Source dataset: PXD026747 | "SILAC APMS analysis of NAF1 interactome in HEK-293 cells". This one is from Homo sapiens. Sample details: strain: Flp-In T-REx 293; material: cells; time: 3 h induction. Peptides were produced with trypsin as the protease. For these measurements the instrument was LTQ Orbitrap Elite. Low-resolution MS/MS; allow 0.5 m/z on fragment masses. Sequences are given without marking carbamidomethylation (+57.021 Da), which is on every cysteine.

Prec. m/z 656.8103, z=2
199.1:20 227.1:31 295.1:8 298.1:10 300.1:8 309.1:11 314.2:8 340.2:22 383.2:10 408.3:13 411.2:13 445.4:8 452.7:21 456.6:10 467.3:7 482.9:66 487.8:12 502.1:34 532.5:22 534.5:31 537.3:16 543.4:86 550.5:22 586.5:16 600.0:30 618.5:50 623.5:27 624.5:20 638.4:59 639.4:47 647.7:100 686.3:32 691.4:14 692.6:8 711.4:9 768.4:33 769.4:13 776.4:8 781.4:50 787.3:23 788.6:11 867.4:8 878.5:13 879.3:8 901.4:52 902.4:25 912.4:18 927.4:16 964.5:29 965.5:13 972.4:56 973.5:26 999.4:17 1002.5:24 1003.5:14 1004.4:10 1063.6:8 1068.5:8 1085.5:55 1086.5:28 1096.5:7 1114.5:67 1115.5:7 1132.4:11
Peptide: VVDSMEDEVQR(+6) - 0.99
Mods: a heavy SILAC label on R11
Chemical formula: C46[13C]6H87N15O22S
Calculated monoisotopic mass: 1311.6072 Da
Share of listed intensity explained: 23%
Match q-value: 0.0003
Protein's organism: Homo sapiens
Observed mass: 1311.606 Da
Residues the ladder does not order: E6-D7
What each peak is:
* 309.1 = y2
* 408.3 = y3
* 537.3 = y4
* 781.4 = y6
* 912.4 = y7
* 999.4 = y8
* 1114.5 = y9
* 199.1 = b2
* 314.2 = b3
* 776.4 = b7
* 1132.4 = b10
* 1096.5 = y9-H2O
* 383.2 = b4-H2O
* 647.7 = precursor-H2O++